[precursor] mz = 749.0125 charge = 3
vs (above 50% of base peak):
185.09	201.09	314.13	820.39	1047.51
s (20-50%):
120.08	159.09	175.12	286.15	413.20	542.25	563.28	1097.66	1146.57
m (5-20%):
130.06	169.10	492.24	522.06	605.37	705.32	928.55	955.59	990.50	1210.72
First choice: [Acetyl]-AAEVEYSC[Carbamidomethyl]FVGGLAWATTDR [0.99]
Mods: acetylation on the N-terminus and carbamidomethylation on C8 | Monoisotopic mass: 2244.0157 Da | Precursor mass error: -0.0 ppm | Explained intensity: 81%
Interpreted peaks: 120.08 [imm. F] | 159.09 [imm. W] | 175.12 [y1] | 185.09 [b2] | 201.09 [internal-AE] | 314.13 [b3] | 413.20 [b4] | 492.24 [y4] | 542.25 [b5] | 563.28 [y5] | 705.32 [b6] | 820.39 [y7] | 990.50 [y9] | 1047.51 [y10] | 1146.57 [y11]

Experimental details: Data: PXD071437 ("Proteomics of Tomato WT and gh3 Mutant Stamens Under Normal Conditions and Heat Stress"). Sample source (organism): Solanum lycopersicum. The proteins had been digested by trypsin. Recorded on Q Exactive.